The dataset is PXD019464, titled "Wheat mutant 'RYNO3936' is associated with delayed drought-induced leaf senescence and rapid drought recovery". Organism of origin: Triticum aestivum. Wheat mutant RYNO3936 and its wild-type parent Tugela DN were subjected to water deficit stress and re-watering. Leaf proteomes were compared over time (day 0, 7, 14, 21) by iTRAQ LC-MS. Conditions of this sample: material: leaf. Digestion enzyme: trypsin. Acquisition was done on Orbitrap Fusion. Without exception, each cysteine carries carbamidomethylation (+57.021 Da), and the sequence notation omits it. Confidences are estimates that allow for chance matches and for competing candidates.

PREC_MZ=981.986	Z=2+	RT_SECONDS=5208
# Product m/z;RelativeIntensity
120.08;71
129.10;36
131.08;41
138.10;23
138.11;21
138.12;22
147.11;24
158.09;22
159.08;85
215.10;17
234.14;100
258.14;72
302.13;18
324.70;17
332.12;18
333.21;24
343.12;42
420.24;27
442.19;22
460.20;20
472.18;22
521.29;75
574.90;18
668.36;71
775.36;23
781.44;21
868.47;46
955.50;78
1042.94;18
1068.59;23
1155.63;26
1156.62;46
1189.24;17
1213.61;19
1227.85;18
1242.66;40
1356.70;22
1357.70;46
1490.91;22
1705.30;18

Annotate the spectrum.
ion	m/z
y1 +K	147.11
y2 +S	234.14
y3 +V	333.21
y4 +S	420.24
y5 +T	521.29
y6 +F	668.36
y7 +L	781.44
y8 +S	868.47
y9 +S	955.50
y10 +L	1068.59
y11 +S	1155.63
y12 +S	1242.66
y13 +N	1356.70
b2 +SA	159.08
b3 +V	258.14
b5 +DS	460.20
y1-H2O	129.10
b5-H2O	442.19
a2	131.08
internal VD	215.10
internal VDS	302.13
imm(F)	120.08

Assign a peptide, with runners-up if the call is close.
SAVDSFNSSLSSLFTSVSK [almost certain, 99%]

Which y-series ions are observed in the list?
y1, y2, y3, y4, y5, y6, y7, y8, y9, y10, y11, y12 and y13.

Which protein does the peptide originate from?
Maintenance of Photosystem II under High light 2 C-terminal domain-containing protein (LOC123171591, A0A3B6TNU5), residues 182 to 200; number of other genes with the same peptide: 1.